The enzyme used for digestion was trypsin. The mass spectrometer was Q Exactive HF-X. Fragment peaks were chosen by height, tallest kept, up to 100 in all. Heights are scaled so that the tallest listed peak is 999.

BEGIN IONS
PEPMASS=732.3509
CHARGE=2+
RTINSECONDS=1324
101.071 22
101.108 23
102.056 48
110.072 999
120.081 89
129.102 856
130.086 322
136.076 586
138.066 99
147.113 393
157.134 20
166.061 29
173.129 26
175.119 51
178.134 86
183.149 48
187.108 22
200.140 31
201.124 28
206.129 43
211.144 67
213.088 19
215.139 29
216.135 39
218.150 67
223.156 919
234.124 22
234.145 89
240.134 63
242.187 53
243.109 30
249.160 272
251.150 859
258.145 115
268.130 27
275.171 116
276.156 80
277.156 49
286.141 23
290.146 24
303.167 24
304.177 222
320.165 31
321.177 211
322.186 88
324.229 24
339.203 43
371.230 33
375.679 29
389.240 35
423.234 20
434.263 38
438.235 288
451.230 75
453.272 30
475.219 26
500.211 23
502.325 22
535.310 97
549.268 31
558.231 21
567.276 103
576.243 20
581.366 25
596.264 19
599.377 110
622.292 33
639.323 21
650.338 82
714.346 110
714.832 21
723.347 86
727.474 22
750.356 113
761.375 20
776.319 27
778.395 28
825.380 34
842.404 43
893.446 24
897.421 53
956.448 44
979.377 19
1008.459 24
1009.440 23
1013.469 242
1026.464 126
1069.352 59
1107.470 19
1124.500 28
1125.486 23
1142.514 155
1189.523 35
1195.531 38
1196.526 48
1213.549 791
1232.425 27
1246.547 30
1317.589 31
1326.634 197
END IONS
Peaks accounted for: 147.113 is y1+, 218.150 is y2+, 275.171 is y3+, 438.235 is y4+, 567.276 is y5+, 714.346 is y6+, 842.404 is y7+, 956.448 is y8+, 1013.469 is y9+, 1142.514 is y10+, 1213.549 is y11+, 1326.634 is y12+, 251.150 is b2+, 322.186 is b3+, 451.230 is b4+, 622.292 is b6+, 750.356 is b7+, 375.679 is b7++, 897.421 is b8+, 1026.464 is b9+, 1189.523 is b10+, 1246.547 is b11+, 1317.589 is b12+, 129.102 is y1-H2O+, 130.086 is y1-NH3+, 200.140 is y2-H2O+, 201.124 is y2-NH3+, 258.145 is y3-NH3+, 549.268 is y5-H2O+, 825.380 is y7-NH3+, 1124.500 is y10-H2O+, 1125.486 is y10-NH3+, 1195.531 is y11-H2O+, 1196.526 is y11-NH3+, 304.177 is b3-H2O+, 1008.459 is b9-H2O+, 1009.440 is b9-NH3+, 223.156 is a2+, 423.234 is a4+, 723.347 is precursor-H2O++, 243.109 is internal-NQ, 101.071 is immonium Q, 101.108 is immonium K, 102.056 is immonium E, 110.072 is immonium H, 120.081 is immonium F, 136.076 is immonium Y
Putative peptide: HLAEGNQFEYGAK - near certain, 99%
Formula: C65H94N18O21 | Backbone bonds with an ion: 12 of 12 | Precursor neutral mass: 1462.687 Da | Stretches of unproven order: none